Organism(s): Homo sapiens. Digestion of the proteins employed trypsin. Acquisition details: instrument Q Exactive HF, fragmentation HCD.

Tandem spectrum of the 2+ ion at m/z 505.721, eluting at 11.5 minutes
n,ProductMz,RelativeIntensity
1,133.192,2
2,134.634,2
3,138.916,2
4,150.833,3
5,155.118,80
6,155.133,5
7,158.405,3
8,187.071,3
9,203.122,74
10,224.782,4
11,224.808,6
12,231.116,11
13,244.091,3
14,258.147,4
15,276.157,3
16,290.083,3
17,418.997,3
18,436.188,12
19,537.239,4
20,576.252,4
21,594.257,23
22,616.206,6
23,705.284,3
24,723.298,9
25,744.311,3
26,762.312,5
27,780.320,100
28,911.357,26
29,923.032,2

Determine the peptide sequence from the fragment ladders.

The uncharged mass of the precursor at m/z 505.721 (2+) is 1009.427 Da.

For the y series, read from the C-terminus and start from water plus a proton (19.018):
y2 276.157: +257.139 = a gap consistent with E + K, or R + T
y3 436.188: +160.031 = C(+57.02)
y4 537.239: +101.051 = T
y5 594.257: +57.018 = G
y6 723.298: +129.041 = E
y7 780.320: +57.022 = G
y8 911.357: +131.037 = M
From the final y ion to the whole peptide (MH+): 99.08 = V

Reading, N- to C-terminus: VMGEGTC(cam)(257.139 Da) (unresolved stretches are given as masses).

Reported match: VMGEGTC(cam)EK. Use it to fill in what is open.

The gap of 257.139 is EK, calculated 257.138.
Peptide mass: 1009.421 Da (calculated).

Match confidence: very strong, 99%
Peak assignments: [(187.071, "int GE"), (203.122, "a2+"), (231.116, "b2+"), (244.091, "int GEG"), (258.147, "y2-H2O+"), (276.157, "y2+"), (290.083, "int C(cam)E"), (436.188, "y3+"), (537.239, "y4+"), (576.252, "y5-H2O+"), (594.257, "y5+"), (705.284, "y6-H2O+"), (723.298, "y6+"), (762.312, "y7-H2O+"), (780.320, "y7+"), (911.357, "y8+")]